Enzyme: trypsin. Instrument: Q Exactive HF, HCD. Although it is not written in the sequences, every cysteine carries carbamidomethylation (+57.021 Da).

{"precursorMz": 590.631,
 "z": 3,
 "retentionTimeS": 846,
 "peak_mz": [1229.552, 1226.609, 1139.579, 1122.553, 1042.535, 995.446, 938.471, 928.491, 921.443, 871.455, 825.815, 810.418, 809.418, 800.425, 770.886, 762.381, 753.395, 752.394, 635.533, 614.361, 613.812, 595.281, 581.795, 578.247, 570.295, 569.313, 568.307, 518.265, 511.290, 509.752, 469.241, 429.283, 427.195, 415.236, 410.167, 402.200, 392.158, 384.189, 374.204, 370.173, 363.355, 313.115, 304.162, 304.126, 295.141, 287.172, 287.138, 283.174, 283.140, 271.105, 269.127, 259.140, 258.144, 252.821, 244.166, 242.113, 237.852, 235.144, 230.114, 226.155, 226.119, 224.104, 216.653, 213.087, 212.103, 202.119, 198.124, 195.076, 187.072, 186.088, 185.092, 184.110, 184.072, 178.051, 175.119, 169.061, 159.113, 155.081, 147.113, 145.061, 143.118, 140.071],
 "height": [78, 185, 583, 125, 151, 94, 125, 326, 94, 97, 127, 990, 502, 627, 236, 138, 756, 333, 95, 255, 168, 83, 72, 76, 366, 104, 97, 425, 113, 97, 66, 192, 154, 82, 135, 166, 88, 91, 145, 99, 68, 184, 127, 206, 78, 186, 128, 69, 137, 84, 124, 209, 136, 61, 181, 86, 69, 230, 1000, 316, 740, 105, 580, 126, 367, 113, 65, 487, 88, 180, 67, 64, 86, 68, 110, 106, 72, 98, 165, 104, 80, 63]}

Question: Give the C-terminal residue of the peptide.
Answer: Lysine, i.e. K.

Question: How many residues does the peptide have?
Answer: Its length is 19 residues.

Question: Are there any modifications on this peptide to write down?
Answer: No reportable modification.

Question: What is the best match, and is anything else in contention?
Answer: TQGSGLSPNGAGEGQGPKK 95%

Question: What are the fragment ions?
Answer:
- 147.113: y1
- 186.088: GAG internal
- 202.119: a2
- 212.103: b2-H2O
- 213.087: b2-NH3
- 230.114: b2
- 258.144: SGL internal
- 259.140: a3
- 269.127: b3-H2O
- 283.140: QGP internal
- 283.174: GPK internal
- 287.138: b3
- 429.283: y4
- 570.295: y12++
- 613.812: y13++
- 614.361: y6
- 762.381: y17-NH3++
- 770.886: y17++
- 800.425: y8
- 871.455: y9
- 928.491: y10
- 1042.535: y11
- 1122.553: y12-NH3
- 1139.579: y12
- 1226.609: y13

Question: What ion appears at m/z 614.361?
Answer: Ion y6 is the peak at m/z 614.361: the last 6 residues (GQGPKK), charge 1+.